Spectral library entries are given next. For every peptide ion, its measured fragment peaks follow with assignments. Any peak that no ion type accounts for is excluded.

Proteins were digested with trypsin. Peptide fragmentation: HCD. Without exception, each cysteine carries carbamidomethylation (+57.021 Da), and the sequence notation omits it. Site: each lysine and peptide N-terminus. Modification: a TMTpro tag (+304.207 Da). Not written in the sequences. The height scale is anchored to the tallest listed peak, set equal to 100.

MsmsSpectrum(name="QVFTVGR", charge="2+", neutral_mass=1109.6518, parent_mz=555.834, masses=np.array([175.119, 120.081, 305.215, 158.093, 532.342, 433.274, 112.087, 215.114, 679.410, 780.458, 579.327, 232.141, 101.071, 678.394, 762.448, 331.209, 432.256, 314.182, 157.108, 405.278, 504.346, 562.300]), heights=np.array([100, 46, 37, 36, 34, 34, 25, 23, 20, 18, 17, 14, 11, 11, 10, 10, 9, 8, 8, 6, 6, 6]), assignment=["y1", "Imm-F", "whole tag", "y1-NH3", "b2", "b1", "Imm-R-NH3", "y2-NH3", "b3", "b4", "y5", "y2", "Imm-Q", "y6", "b4-H2O", "y3", "y4", "y3-NH3", "y1-H2O", "a1", "a2", "y5-NH3"])
How sure: 0.99

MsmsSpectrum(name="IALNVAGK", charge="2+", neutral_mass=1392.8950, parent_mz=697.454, masses=np.array([418.299, 716.463, 579.379, 489.336, 508.342, 305.215, 390.304, 451.321, 815.533, 602.421, 976.613, 792.490, 886.569, 678.448, 228.135, 905.575, 787.537, 943.589, 299.172, 688.943, 574.426, 688.473, 461.341, 775.463]), heights=np.array([100, 79, 64, 64, 61, 60, 52, 50, 44, 42, 37, 35, 30, 24, 19, 19, 11, 9, 8, 8, 8, 7, 5, 4]), assignment=["b1", "b4", "y3", "b2", "y2", "whole tag", "a1", "y1", "b5", "b3", "y7", "y5", "b6", "y4", "LN internal", "y6", "a5", "b7", "ALN internal", "precursor-NH3²⁺", "a3", "a4", "a2", "y5-NH3"])
How sure: 0.99